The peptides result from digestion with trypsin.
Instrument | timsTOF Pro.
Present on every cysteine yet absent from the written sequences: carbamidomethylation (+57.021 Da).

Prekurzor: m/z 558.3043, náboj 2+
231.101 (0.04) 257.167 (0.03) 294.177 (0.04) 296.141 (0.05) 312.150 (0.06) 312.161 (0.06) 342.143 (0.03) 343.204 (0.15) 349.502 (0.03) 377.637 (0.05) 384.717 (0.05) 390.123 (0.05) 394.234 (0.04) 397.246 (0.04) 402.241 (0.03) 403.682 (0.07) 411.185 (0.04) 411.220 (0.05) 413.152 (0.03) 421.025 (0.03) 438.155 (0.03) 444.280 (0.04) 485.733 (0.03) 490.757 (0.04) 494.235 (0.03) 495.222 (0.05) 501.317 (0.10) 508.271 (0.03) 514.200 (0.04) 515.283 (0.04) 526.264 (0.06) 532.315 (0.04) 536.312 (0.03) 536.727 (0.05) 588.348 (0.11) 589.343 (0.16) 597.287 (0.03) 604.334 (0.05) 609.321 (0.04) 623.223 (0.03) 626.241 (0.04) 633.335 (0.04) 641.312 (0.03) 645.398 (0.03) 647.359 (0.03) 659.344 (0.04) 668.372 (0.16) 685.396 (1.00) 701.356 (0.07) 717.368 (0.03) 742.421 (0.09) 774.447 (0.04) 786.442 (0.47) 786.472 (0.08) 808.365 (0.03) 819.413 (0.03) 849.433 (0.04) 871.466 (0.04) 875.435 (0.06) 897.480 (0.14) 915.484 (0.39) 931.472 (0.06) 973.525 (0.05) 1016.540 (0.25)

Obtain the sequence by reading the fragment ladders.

The 2+ precursor at m/z 558.3043 corresponds to a neutral mass of 1114.594 Da.

The y ladder begins at 19.018 (water plus a proton) and is read from the C-terminus:
y? 402.241: +383.223 = a gap (residues unknown)
y? 501.317: +99.076 = V
y? 588.348: +87.031 = S
y? 685.396: +97.048 = P
y? 786.442: +101.046 = T
y? 915.484: +129.042 = E
y? 1016.540: +101.056 = T
Intact peptide (MH+) less the final y ion: 99.06 = V

What the steps support is VTETPSV[383.223 Da]; they leave the rest open.

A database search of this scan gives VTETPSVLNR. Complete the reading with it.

383.223 Da is LNR, whose residues add up to 383.228.
Calculated mass 1114.598 Da; observed 1114.594 Da.

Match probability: 99%
Peaks accounted for: 685.396 y6+; 786.442 y7+; 915.484 y8+; 1016.540 y9+; 668.372 y6-NH3+; 343.204 y6++; 897.480 y8-H2O+; 588.348 y5+; 501.317 y4+; 312.150 b3-H2O+; 384.717 y7-H2O++; 397.246 internal-PSVL; 597.287 b6-H2O+; 402.241 y3+